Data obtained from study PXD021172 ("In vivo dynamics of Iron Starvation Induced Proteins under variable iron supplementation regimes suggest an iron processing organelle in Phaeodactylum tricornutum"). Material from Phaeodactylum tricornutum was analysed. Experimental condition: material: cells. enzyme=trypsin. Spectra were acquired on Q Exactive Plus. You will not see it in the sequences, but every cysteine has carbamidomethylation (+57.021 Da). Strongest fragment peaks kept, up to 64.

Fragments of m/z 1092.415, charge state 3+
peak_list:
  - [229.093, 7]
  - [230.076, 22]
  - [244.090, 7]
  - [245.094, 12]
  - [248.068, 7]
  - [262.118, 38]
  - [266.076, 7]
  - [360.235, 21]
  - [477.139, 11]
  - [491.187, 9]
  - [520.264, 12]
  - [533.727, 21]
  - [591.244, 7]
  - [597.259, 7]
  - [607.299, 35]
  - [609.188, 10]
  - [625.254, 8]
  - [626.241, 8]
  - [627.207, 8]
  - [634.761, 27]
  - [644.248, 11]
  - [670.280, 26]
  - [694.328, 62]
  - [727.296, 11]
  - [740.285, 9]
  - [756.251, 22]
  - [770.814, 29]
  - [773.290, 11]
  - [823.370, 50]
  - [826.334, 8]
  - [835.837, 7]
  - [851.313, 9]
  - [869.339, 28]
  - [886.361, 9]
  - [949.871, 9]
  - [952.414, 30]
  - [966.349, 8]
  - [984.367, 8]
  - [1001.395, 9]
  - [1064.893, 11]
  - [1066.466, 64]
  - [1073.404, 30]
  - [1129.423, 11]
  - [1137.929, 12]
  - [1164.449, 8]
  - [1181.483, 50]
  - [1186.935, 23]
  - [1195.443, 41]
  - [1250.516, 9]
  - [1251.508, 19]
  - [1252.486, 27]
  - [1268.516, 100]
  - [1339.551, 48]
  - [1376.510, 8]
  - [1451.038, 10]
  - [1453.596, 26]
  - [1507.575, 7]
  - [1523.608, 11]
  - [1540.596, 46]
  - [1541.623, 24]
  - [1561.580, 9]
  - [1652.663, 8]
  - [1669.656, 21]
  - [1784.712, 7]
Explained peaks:
360.235 → y3
520.264 → y4
607.299 → y5
694.328 → y6
823.370 → y7
952.414 → y8
1066.466 → y9
533.727 → y9²⁺
1181.483 → y10
591.244 → y10²⁺
1268.516 → y11
634.761 → y11²⁺
1339.551 → y12
670.280 → y12²⁺
1453.596 → y13
727.296 → y13²⁺
770.814 → y14²⁺
1669.656 → y15
1784.712 → y16
949.871 → y17²⁺
1073.404 → y19²⁺
1137.929 → y20²⁺
1195.443 → y21²⁺
1507.575 → y26²⁺
262.118 → b2
491.187 → b4
644.248 → b5
773.290 → b6
886.361 → b7
1001.395 → b8
1164.449 → y10-NH3
1250.516 → y11-H2O
1523.608 → y14-NH3
1652.663 → y15-NH3
826.334 → y15-H2O²⁺
1064.893 → y19-NH3²⁺
1129.423 → y20-NH3²⁺
1186.935 → y21-NH3²⁺
245.094 → b2-NH3
626.241 → b5-H2O
627.207 → b5-NH3
756.251 → b6-NH3
869.339 → b7-NH3
984.367 → b8-NH3
229.093 → int(NN)
230.076 → int(ND)
244.090 → int(NE)
248.068 → int(SC)
477.139 → int(SCND)
Candidates, best first:
1. FNNDH(ox)EIDESCNDESNASDNEESSCGKR | 90%
Elemental formula: C124H187N41O60S2
Share of listed intensity explained: 84%
Bonds covered: 22 of 27
From protein: Iron starvation induced protein (ISIP2B, B7G9B1)
Residues: 119-146
Precursor neutral mass: 3274.223 Da
Residues whose order the peaks leave open: F1-N2, N3-D4, S10-C11, G26-R28